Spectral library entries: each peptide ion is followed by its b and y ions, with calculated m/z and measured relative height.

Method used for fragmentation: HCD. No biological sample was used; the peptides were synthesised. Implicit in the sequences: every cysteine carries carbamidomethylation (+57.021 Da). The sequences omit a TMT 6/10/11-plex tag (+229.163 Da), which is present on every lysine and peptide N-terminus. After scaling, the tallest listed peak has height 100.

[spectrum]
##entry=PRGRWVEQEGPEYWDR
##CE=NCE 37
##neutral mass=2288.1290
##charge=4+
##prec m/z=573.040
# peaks
175.119[100] = y1
232.820[1] = b4+++
290.146[13] = y2
320.148[2] = y4++
348.727[5] = b4++
370.884[17] = b7+++
413.570[12] = b8+++
433.196[6] = y6++
456.584[13] = b9+++
475.591[40] = b10+++
476.225[33] = y3
507.942[4] = b11+++
550.956[5] = b12+++
555.822[23] = b7++
605.311[2] = b13+++
619.851[13] = b8++
639.289[38] = y4
684.373[19] = b9++
712.883[40] = b10++
768.331[19] = y5
825.931[8] = b12++
865.384[10] = y6
922.405[7] = y7

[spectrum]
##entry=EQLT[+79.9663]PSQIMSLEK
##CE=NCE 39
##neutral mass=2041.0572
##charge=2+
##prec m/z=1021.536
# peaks
359.213[65] = b1
376.276[80] = y1
487.271[100] = b2
505.318[35] = y2
600.355[41] = b3
618.402[19] = y3
705.434[38] = y4
836.475[33] = y5
949.559[13] = y6
1077.618[7] = y7
1164.650[6] = y8
1261.702[51] = y9

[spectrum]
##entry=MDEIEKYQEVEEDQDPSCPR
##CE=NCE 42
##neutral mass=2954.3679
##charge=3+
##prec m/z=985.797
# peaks
175.119[6] = y1
272.172[11] = y2
361.211[5] = b1
432.202[3] = y3
476.238[22] = b2
519.234[2] = y4
602.836[6] = b6++
605.280[17] = b3
616.287[100] = y5
684.368[4] = b7++
718.364[6] = b4
748.397[6] = b8++
812.918[8] = b9++
847.407[7] = b5
859.373[5] = y7
862.453[2] = b10++
926.974[2] = b11++
1049.009[2] = b13++
1103.442[1] = y9
1232.485[1] = y10

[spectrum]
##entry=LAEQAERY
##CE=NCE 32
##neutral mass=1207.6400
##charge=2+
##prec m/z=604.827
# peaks
182.081[22] = y1
338.182[60] = y2
343.254[47] = b1
414.291[31] = b2
467.225[6] = y3
514.290[100] = b7++
538.262[11] = y4
543.334[79] = b3
666.321[49] = y5
671.393[80] = b4
742.430[75] = b5
795.363[25] = y6
866.400[94] = y7
871.472[85] = b6

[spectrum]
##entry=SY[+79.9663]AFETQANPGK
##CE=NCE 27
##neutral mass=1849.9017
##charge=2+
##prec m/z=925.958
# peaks
317.202[5] = b1
376.276[18] = y1
433.297[5] = y2
530.350[100] = y3
560.232[7] = b2
631.269[11] = b3
644.393[26] = y4
715.430[15] = y5
778.337[10] = b4
843.489[10] = y6
907.380[22] = b5
944.536[21] = y7
1008.428[5] = b6
1073.579[6] = y8
1136.486[7] = b7
1207.523[13] = b8
1220.647[6] = y9
1291.684[4] = y10
1321.566[50] = b9
1475.641[5] = b11